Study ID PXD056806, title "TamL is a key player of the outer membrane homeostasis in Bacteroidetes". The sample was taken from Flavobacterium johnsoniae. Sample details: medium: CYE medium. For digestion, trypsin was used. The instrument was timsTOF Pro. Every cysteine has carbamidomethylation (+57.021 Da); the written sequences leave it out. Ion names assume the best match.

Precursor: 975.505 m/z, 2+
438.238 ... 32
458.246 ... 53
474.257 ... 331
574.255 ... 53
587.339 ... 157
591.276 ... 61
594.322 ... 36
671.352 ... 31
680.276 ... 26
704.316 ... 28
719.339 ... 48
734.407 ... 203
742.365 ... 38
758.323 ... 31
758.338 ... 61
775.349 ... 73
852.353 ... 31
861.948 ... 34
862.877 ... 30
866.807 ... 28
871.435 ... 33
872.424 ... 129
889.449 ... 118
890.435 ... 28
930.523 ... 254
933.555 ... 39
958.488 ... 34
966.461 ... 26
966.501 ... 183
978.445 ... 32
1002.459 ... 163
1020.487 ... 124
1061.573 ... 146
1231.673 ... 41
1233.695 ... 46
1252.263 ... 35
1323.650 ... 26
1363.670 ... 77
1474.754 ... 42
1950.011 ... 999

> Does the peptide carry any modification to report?
No modifications to list.

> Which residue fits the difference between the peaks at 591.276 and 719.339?
The step is 128.063; glutamine (Q) has residue mass 128.059 and matches it.

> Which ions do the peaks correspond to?
458.25 is b4-H2O+, 474.26 is y4+, 574.26 is b5-NH3+, 587.34 is y5+, 591.28 is b5+, 719.34 is b6+, 734.41 is y6+, 758.34 is b7-H2O+, 861.95 is y15++, 871.44 is b8-H2O+, 872.42 is b8-NH3+, 889.45 is b8+, 930.52 is y8+, 966.50 is precursor-H2O++, 1002.46 is b9-H2O+, 1020.49 is b9+, 1061.57 is y9+, 1231.67 is y11+, 1363.67 is b12+, 1474.75 is y13+, 1950.01 is precursor+

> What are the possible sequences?
QVTFDQGIMPVFIPETK
Estimated confidence: confident, 99%

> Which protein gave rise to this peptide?
Malate synthase (BKM63_09685, A0A1J7CQK2), residues 56 to 72 (shared; other genes: 1).

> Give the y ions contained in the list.
y4, y5, y6, y8, y9, y11, y13 and y15.

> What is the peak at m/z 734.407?
The ion y6+ accounts for m/z 734.407: the last 6 residues (FIPETK), charge 1+.